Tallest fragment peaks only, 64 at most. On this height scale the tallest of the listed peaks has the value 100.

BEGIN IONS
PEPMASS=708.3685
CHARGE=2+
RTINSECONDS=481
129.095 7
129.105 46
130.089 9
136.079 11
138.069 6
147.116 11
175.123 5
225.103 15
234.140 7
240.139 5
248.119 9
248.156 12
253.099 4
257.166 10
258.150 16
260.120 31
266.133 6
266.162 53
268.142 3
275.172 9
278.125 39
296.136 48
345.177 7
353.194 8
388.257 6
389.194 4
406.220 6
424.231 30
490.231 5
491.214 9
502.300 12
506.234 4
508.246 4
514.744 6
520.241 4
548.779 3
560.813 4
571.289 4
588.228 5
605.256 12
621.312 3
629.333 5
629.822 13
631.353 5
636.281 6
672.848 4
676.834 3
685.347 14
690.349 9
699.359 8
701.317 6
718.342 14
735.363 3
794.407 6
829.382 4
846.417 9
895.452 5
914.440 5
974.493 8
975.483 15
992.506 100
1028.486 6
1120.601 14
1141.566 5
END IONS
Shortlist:
1. ASHKPTYENLQK (secure, 99%)
PTMs: none
Calculated monoisotopic mass: 1414.7205 Da
Mass error: +1.4 ppm
Order taken from the database: Y7-E8, Q11-K12
Explained peaks:
y2: 275.17
y3: 388.26
y4: 502.30
y6: 794.41
y7: 895.45
y8: 992.51
y9: 1120.60
y10++: 629.33
y11++: 672.85
b3: 296.14
b4: 424.23
b8: 914.44
b9: 1028.49
b9++: 514.74
b10: 1141.57
b10++: 571.29
y6-NH3++: 389.19
y8-H2O: 974.49
y8-NH3: 975.48
b3-H2O: 278.13
b4-H2O: 406.22
b9-NH3++: 506.23
a3: 268.14
prec-H2O++: 699.36
int HK: 266.16
int SHK: 353.19
int PTYE: 491.21
int YENL: 520.24
int PTYEN: 605.26
int PTYENL: 718.34

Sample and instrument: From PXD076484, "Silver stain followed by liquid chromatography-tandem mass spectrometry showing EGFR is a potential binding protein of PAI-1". Organism(s): Homo sapiens. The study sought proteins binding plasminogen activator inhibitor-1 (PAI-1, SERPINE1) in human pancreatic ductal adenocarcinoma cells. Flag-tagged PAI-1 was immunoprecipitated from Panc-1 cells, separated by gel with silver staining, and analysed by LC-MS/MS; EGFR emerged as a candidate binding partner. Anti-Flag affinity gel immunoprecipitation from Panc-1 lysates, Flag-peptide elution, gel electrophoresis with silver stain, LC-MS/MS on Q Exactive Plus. Recorded for this sample: strain: Panc-1; material: pancreatic ductal adenocarcinoma cells; treatment: pull-down with bait Flag-PAI-1; extract: anti-Flag immunoprecipitate. Proteins were subjected to digestion with trypsin. Measured on Q Exactive Plus (HCD).